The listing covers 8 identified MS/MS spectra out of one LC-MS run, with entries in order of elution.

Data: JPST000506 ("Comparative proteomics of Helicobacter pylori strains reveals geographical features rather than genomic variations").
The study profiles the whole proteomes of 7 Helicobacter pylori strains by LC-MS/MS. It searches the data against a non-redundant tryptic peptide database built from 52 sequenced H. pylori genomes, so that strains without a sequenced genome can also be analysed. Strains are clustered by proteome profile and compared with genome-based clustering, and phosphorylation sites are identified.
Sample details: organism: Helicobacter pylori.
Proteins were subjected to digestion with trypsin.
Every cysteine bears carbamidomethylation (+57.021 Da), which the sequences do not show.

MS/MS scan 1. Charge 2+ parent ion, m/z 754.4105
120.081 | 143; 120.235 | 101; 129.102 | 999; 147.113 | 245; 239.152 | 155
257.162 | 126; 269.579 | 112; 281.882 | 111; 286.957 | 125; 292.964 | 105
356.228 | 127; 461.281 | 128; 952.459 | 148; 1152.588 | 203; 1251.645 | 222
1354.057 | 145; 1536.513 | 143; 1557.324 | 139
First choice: KQVSINNETFSLK
Conf.: 90%
Residues whose order the peaks leave open: K1-Q2, S4-I5, N6-L12
Fragment matches: 120.08 F immonium; 129.10 y1-H2O; 147.11 y1; 239.15 b2-H2O; 257.16 b2; 356.23 b3; 952.46 y8; 1152.59 y10; 1251.65 y11

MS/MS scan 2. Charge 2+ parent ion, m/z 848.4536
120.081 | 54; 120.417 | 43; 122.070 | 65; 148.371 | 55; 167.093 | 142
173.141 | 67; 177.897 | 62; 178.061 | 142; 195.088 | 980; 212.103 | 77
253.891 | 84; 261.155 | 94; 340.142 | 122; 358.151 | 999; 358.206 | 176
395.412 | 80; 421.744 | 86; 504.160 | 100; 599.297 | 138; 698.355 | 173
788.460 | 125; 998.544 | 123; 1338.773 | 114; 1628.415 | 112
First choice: GHYLQVGVFVHTPNK
Conf.: 90%
Residues whose order the peaks leave open: G1-H2, L4-Q5, G7-T12, N14-K15
Fragment matches: 120.08 F immonium; 167.09 a2; 195.09 b2; 212.10 PN internal; 261.16 y2; 340.14 b3-H2O; 358.15 b3; 358.21 y3; 599.30 b5; 698.36 b6; 998.54 y9; 1338.77 y12

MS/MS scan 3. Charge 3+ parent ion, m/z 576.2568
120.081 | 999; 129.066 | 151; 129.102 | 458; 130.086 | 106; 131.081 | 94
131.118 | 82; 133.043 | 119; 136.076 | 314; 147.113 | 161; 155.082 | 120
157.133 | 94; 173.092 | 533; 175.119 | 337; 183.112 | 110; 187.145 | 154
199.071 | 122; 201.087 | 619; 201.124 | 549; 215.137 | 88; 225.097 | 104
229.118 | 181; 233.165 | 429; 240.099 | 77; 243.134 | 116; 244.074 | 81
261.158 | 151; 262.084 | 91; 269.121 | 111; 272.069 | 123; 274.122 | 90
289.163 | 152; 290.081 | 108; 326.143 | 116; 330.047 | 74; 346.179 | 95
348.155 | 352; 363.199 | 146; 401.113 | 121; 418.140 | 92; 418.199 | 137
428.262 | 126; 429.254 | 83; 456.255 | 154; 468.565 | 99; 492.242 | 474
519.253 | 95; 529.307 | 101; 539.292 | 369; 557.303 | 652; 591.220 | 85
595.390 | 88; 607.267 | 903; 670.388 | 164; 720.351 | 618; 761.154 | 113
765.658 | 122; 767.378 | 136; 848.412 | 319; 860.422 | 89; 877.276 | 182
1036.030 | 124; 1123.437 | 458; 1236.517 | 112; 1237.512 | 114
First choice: AEFIECEQLDETSR
Conf.: 99%
Residues whose order the peaks leave open: A1-E2, I4-E7, T12-S13
Fragment matches: 120.08 F immonium; 133.04 C(cam) immonium; 173.09 a2; 175.12 y1; 201.09 b2; 348.16 b3; 363.20 y3; 418.14 CEQ internal; 492.24 y4; 607.27 y5; 720.35 y6; 848.41 y7

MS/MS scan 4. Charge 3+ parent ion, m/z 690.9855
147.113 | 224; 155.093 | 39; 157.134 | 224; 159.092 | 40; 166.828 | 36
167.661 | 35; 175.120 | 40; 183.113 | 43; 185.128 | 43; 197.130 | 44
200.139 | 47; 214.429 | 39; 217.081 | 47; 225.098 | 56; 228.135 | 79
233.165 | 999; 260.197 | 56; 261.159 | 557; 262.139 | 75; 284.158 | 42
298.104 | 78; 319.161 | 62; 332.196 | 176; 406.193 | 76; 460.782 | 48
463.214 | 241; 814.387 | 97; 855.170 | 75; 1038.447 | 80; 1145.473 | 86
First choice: FLALEQSHNEEFYGSGDK
Conf.: 90%
Residues whose order the peaks leave open: F1-L2, L4-H8, N9-Y13
Fragment matches: 147.11 y1; 157.13 LA-CO internal; 185.13 LA internal; 225.10 SH internal; 233.17 a2; 261.16 b2; 262.14 y2; 319.16 y3; 332.20 b3; 406.19 y4; 463.21 y5; 1145.47 y10

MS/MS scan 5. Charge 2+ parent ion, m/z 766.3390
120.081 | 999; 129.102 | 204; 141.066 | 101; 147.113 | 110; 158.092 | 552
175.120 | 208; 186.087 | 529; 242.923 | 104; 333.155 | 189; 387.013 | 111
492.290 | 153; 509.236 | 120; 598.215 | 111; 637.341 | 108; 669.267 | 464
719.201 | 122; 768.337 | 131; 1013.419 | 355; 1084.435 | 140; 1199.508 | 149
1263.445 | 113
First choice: NAFSVNMVCGSSMK
Conf.: 99%
Residues whose order the peaks leave open: N1-A2, S4-V5, N6-M7, G10-M13
Fragment matches: 120.08 F immonium; 129.10 y1-H2O; 147.11 y1; 158.09 a2; 186.09 b2; 333.16 b3; 509.24 y5; 669.27 y6; 768.34 y7; 1013.42 y9; 1199.51 y11

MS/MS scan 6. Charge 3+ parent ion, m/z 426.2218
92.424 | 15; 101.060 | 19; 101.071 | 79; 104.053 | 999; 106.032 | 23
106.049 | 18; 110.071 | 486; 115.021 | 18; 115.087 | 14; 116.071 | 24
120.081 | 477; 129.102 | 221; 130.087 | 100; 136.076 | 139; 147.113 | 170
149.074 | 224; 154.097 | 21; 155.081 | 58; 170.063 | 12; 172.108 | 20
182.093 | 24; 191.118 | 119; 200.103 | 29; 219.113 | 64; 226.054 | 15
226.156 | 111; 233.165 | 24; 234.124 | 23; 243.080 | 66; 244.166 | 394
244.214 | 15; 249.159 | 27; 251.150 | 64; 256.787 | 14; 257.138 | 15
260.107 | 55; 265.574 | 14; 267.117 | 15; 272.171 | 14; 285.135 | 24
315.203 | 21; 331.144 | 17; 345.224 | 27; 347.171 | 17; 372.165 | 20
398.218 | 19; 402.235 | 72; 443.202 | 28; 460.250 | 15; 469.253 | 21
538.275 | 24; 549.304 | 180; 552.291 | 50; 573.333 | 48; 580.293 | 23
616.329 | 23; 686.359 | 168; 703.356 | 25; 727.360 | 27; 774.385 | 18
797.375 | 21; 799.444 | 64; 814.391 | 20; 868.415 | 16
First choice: MQAFLHFSAPK
Conf.: 99%
Residues whose order the peaks leave open: M1-Q2
Fragment matches: 101.07 Q immonium; 104.05 M immonium; 110.07 H immonium; 120.08 F immonium; 129.10 y1-H2O; 130.09 y1-NH3; 147.11 y1; 172.11 QA-CO internal; 191.12 AF-CO internal; 200.10 QA internal; 219.11 AF internal; 226.16 y2-H2O; 243.08 b2-NH3; 244.17 y2; 251.15 LH internal; 257.14 HF-CO internal; 260.11 b2; 285.14 HF internal; 315.20 y3; 331.14 b3; 347.17 QAF internal; 372.17 HFS internal; 398.22 FLH internal; 402.24 y4; 443.20 HFSA internal; 469.25 AFLH internal; 549.30 y5; 686.36 y6; 799.44 y7

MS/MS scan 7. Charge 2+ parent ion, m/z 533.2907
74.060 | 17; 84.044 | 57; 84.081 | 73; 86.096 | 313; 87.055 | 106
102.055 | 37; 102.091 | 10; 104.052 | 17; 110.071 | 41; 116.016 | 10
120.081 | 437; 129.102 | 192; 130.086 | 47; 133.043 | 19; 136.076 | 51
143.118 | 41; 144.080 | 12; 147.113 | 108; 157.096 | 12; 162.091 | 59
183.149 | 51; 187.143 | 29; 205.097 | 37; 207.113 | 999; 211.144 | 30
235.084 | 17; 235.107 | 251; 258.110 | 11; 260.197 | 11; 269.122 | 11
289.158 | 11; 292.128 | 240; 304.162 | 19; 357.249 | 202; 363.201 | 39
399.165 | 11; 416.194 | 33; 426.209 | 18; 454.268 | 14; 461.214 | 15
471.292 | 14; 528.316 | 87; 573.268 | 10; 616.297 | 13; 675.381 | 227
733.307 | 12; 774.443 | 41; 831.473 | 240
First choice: SFGVFGNPIK
Conf.: 99%
Residues whose order the peaks leave open: S1-F2
Fragment matches: 84.08 K-NH3 immonium; 86.10 L/I immonium; 87.06 N immonium; 120.08 F immonium; 129.10 y1-H2O; 130.09 y1-NH3; 147.11 y1; 157.10 GV internal; 183.15 PI-CO internal; 205.10 FG internal; 207.11 a2; 211.14 PI internal; 235.11 b2; 260.20 y2; 269.12 GNP internal; 292.13 b3; 357.25 y3; 416.19 FGNP internal; 454.27 y4-NH3; 471.29 y4; 528.32 y5; 675.38 y6; 774.44 y7; 831.47 y8

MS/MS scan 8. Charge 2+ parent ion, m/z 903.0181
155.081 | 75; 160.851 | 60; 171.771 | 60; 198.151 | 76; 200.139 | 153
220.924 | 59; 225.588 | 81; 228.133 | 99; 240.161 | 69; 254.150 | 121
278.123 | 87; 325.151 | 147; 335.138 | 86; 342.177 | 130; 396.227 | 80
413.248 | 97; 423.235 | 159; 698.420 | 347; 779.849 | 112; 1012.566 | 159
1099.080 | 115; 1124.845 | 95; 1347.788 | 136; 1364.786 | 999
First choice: QVGGVPGVVSNIGPVQGLK
Conf.: 90%
Residues whose order the peaks leave open: Q1-V2, P6-V9, S10-I12, G13-K19
Fragment matches: 155.08 PG internal; 200.14 a2; 228.13 b2; 254.15 GVP internal; 325.15 b4-NH3; 342.18 b4; 423.24 b5-H2O; 698.42 y7; 1012.57 y10; 1364.79 y14